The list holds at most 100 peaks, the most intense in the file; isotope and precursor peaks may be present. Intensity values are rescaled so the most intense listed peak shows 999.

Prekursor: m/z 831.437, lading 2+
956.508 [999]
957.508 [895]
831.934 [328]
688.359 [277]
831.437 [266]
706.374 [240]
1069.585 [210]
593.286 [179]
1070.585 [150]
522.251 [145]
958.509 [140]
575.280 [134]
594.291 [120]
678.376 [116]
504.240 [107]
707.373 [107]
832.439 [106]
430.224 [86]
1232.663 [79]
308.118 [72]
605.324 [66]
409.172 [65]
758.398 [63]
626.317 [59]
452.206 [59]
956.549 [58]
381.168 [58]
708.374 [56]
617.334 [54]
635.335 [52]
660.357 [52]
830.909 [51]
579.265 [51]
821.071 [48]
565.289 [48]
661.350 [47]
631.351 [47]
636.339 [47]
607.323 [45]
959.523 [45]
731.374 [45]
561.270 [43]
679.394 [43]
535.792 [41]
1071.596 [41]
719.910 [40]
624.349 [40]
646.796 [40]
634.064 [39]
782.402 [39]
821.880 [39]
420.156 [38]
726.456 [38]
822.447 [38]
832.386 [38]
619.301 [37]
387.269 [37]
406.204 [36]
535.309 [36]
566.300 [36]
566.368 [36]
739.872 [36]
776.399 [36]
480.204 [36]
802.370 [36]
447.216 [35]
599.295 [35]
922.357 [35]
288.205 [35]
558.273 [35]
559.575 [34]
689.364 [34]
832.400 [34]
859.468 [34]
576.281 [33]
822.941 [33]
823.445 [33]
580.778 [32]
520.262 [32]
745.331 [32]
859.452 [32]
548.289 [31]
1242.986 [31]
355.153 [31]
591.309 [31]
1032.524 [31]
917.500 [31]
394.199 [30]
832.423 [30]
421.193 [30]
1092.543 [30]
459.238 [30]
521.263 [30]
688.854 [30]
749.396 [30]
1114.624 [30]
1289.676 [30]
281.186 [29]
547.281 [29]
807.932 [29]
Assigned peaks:
y2	288.205
y3	387.269
int(TSGY)	409.172
b5	430.224
y9^2	535.309
b6-18	575.280
b6-18+i	576.281
b6	593.286
b6+i	594.291
a7	678.376
b7-18	688.359
b7-18+i	689.364
b7	706.374
b7+i	707.373
b7+2i	708.374
y6	758.398
p-18^2	822.447
p-18^2+i	822.941
p-18^2+2i	823.445
p^2	831.437
p^2+i	831.934
y7	859.468
y8	956.508
y8+i	957.508
y8+2i	958.509
b10	1032.524
y9	1069.585
y9+i	1070.585
y9+2i	1071.596
y10	1232.663
y11	1289.676
Sequence: IATSGYLPTQQDVLR - 0.99
Mods: none | Calculated monoisotopic mass: 1660.8784 Da | Share of listed intensity explained: 62% | Bond coverage: 9 of 14 | Precursor neutral mass: 1660.859 Da

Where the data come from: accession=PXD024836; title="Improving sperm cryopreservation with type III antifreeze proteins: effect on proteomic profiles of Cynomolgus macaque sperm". Sample conditions: organism: Macaca fascicularis; material: sperm. Digestion protease: trypsin. Instrument = timsTOF Pro.